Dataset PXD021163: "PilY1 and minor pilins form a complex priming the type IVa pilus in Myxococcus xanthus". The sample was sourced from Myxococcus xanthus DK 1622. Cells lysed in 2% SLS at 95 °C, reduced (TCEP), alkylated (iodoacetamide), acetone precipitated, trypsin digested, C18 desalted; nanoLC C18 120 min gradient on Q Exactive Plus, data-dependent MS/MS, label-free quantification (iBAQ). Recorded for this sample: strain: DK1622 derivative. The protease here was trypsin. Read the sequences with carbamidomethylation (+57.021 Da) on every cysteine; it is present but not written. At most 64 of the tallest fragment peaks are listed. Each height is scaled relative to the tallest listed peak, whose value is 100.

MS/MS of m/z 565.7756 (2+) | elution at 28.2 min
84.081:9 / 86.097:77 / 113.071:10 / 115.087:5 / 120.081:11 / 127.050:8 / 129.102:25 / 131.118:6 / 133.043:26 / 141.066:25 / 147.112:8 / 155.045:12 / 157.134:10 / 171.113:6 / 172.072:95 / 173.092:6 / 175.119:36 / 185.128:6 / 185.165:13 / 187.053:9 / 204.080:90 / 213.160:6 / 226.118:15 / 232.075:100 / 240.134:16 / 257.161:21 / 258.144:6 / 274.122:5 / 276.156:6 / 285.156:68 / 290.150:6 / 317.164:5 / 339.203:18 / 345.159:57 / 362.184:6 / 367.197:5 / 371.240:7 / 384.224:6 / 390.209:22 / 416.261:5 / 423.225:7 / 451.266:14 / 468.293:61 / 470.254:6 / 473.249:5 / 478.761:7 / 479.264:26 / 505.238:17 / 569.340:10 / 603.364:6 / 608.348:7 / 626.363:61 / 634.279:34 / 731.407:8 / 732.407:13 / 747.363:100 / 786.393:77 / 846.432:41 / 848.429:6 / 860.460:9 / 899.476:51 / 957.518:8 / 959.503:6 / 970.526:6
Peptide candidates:
  CALCGTPPVR (confidence 0.99)
Precursor mass error: -0.5 ppm; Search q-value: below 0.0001; Protein match: Methionine--tRNA ligase (metG, Q1D8K2); Taxon: Myxococcus xanthus; Measured neutral mass: 1129.537 Da
Explained peaks: y1 at 175.119 | y3 at 371.240 | y4 at 468.293 | y5 at 569.340 | y6 at 626.363 | y7 at 786.393 | y8 at 899.476 | b2 at 232.075 | b3 at 345.159 | y2-NH3 at 257.161 | y4-NH3 at 451.266 | y6-H2O at 608.348 | a1 at 133.043 | a2 at 204.080 | a3 at 317.164 | internal AL-CO at 157.134 | internal AL at 185.128 | internal LC at 274.122 | Imm-L/I at 86.097
Looks chimeric with: GNLVLEDQSR/2 at m/z 565.79, with b2 at 172.072 | b3 at 285.156 | b4 at 384.224 | y3 at 390.209 | y4 at 505.238 | y5 at 634.279 | y6 at 747.363 | y7 at 846.432